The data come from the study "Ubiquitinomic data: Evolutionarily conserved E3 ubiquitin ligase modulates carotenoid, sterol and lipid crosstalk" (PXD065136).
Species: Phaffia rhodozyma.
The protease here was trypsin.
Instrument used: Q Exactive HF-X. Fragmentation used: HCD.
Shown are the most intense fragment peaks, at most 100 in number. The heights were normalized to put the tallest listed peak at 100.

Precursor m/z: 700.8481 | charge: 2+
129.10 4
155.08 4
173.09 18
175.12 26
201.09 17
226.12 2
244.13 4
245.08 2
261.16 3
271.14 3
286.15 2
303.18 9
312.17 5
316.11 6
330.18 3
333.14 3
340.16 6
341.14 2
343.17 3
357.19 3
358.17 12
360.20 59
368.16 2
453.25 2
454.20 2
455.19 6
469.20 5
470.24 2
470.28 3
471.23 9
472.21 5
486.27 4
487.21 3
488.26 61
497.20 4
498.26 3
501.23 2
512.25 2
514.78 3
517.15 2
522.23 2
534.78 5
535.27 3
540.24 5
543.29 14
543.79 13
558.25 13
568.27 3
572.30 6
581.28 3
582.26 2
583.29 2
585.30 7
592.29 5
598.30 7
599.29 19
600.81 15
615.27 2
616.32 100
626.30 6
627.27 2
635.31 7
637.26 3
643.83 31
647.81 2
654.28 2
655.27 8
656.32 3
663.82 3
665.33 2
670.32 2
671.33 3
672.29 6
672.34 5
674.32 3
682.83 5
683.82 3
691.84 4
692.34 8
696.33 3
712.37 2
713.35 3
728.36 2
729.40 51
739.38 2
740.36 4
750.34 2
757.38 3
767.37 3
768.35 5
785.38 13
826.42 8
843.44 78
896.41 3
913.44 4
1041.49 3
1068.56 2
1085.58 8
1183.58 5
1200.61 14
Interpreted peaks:
616.32	y5
843.44	y7
488.26	y4
360.20	y3
729.40	y6
175.12	y1
599.29	y5-NH3
173.09	a2
201.09	b2
600.81	y9 2+
1200.61	y9
543.29	y8 2+
558.25	b4
785.38	b6
358.17	int. DK(gg)
471.23	y4-NH3
303.18	y2
1085.58	y8
692.34	parent-NH3 2+
826.42	y7-NH3
655.27	b5-NH3
585.30	int. DK(gg)NI
316.11	b3
672.29	b5
768.35	b6-NH3
540.24	b4-H2O
472.21	int. DK(gg)N
469.20	int. EDK(gg)-H2O
592.29	y9-NH3 2+
1183.58	y9-NH3
534.78	y8-NH3 2+
913.44	b7
691.84	parent-H2O 2+
896.41	b7-NH3
757.38	a6
330.18	int. DK(gg)-CO
343.17	y3-NH3
656.32	y10-H2O 2+
767.37	b6-H2O
487.21	int. EDK(gg)
357.19	int. K(gg)N
1041.49	b8
1068.56	y8-NH3
712.37	y6-NH3
245.08	int. ED
665.33	y10 2+
470.24	y4-H2O
654.28	b5-H2O
286.15	y2-NH3
512.25	b8-H2O 2+
Proposed sequence: AEDK(gg)NIQQGQR
Estimated probability: 99%
Modified residues: a diglycine remnant of ubiquitin on K4
Formula: C55H93N21O22
Precursor mass error: +0.9 ppm
Explained intensity: 77%
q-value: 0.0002
Protein match: Sugar transporter (A0A0F7SGX7)
Species: Phaffia rhodozyma